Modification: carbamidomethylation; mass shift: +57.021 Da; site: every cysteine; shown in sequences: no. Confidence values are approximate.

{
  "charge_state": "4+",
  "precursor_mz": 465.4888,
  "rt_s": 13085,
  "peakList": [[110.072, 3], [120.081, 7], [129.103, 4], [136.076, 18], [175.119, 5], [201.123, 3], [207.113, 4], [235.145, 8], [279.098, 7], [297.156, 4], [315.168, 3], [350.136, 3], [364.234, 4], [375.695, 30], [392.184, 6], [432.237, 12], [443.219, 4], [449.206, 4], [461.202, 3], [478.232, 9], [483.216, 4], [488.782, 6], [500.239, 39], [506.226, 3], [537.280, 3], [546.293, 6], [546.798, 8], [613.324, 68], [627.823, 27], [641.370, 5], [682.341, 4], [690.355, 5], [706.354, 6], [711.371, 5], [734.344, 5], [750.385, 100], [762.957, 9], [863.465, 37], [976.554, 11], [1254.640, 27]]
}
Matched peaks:
  175.119 y1 +R
  443.219 y3 +HM
  500.239 y4 +G
  613.324 y5 +L
  750.385 y6 +H
  375.695 y6 2+
  863.465 y7 +L
  432.237 y7 2+
  976.554 y8 +L
  488.782 y8 2+
  546.293 y9 2+ +D
  1254.640 y10 +Y
  627.823 y10 2+
  449.206 b4
  506.226 b5 +G
  483.216 y4-NH3
  235.145 a2
  478.232 a5
  279.098 internal-YD
  350.136 internal-YAD
  364.234 internal-LLH
  392.184 internal-YDL
  110.072 immonium H
  136.076 immonium Y
  546.798 y9 2+ M+1
Proposed sequence: VYADGVYDLLHLGHMR
How sure: confident
Error: +3.5 ppm
Explained intensity: 86%
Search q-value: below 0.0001

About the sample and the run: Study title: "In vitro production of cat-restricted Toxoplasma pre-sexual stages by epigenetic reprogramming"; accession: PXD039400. Organisms in this study: Homo sapiens and Toxoplasma gondii RH. Recorded for this sample: strain: RH AP2XII-1 mAID / AP2XI-2 mAID; material: infected human foreskin fibroblast cells; genotype: AP2XII-1 and AP2XI-2 conditional double knockdown (auxin-inducible degron); treatment: indole-3-acetic acid (AP2 depletion); time: 48 h; medium: DMEM with 10% fetal bovine serum. Digested with trypsin. Data acquired on Q Exactive HF.